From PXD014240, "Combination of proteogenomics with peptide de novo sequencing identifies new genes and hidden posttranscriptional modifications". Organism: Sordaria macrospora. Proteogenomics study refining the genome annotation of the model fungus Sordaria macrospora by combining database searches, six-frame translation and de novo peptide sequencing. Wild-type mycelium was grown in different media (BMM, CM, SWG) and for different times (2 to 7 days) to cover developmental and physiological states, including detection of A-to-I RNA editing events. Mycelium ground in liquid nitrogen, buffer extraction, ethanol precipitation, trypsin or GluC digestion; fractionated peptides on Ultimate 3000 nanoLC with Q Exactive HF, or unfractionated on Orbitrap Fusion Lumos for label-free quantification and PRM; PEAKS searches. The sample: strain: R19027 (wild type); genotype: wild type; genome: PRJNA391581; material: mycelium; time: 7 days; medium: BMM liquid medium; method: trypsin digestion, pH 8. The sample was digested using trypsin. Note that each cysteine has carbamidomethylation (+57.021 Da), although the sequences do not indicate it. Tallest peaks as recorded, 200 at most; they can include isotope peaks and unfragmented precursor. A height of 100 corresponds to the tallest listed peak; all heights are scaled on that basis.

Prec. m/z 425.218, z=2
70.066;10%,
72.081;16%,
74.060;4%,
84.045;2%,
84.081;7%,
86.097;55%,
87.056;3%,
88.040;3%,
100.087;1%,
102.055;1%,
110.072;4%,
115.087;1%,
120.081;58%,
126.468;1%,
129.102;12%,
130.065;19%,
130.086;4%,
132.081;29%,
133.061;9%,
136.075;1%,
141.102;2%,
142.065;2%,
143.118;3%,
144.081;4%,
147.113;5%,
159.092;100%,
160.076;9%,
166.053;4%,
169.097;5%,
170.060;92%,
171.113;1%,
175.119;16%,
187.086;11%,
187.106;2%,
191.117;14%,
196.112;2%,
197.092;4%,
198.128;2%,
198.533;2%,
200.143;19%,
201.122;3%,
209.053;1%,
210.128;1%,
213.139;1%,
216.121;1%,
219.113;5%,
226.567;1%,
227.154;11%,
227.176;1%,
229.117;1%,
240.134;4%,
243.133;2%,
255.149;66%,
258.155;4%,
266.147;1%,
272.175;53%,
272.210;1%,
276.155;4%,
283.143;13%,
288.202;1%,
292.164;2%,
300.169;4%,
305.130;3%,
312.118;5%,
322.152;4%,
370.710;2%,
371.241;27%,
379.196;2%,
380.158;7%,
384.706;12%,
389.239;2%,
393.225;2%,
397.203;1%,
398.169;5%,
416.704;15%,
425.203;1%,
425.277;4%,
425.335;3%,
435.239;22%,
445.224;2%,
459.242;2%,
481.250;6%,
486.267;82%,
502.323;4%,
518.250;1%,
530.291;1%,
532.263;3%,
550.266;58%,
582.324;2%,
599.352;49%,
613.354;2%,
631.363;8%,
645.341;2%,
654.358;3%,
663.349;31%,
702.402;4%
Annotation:
m/z 74.060: T immonium
m/z 84.081: K-NH3 immonium
m/z 86.097: L/I immonium
m/z 87.056: N immonium
m/z 129.102: y1-H2O
m/z 130.086: y1-NH3
m/z 147.113: y1
m/z 159.092: W immonium
m/z 187.106: y2-NH3
m/z 272.175: a2
m/z 300.169: b2
m/z 416.704: prec-NH3(2+)
m/z 532.263: y5-H2O
m/z 550.266: y5
m/z 645.341: y6-H2O
m/z 663.349: y6
Best candidate: WLNMTGK [moderate, 65%]; alternatively something unlisted [very weak, 35%]
Precursor neutral mass: 848.421 Da